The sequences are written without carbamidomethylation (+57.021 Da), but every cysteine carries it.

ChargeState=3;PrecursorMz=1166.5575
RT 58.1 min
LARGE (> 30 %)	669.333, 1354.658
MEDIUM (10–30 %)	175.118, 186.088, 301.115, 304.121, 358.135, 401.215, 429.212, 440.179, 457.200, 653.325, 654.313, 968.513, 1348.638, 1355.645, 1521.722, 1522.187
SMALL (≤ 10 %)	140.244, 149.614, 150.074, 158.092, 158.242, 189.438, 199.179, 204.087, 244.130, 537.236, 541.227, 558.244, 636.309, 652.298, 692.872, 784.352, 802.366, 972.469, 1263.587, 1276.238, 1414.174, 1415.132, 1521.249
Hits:
1. NADGVTLMGINQTGDQASQNKPSSDLSVPGNPER, probability 0.90
Mods: none | Theoretical neutral mass: 3496.6489 Da | Explained intensity: 71% | Bond coverage: 13 of 33 | Source protein: Protein kinase C and casein kinase substrate in neurons 2 (PACSIN2, Q1RMR9) | Organism: Bos taurus | Measured neutral mass: 3496.651 Da
Assignments:
a2	158.09
y1	175.12
b2	186.09
b3	301.12
b4	358.14
y3	401.22
b5-NH3	440.18
b5	457.20
b6-NH3	541.23
b6	558.24
y6-NH3	652.30
b7-H2O	653.33
b7-NH3	654.31
y6	669.33
b8-H2O	784.35
b8	802.37
y9	968.51
b10	972.47
y24²⁺	1263.59
y26²⁺	1348.64
y13	1354.66
b14-NH3	1355.65
y27²⁺	1414.17
y29²⁺	1521.25

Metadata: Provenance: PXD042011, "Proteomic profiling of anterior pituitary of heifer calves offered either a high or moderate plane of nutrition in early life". Organism(s): Bos taurus. The sample: material: anterior pituitary; time: 21 weeks of age. Cleavage enzyme: trypsin. Acquired on Q Exactive HF with HCD.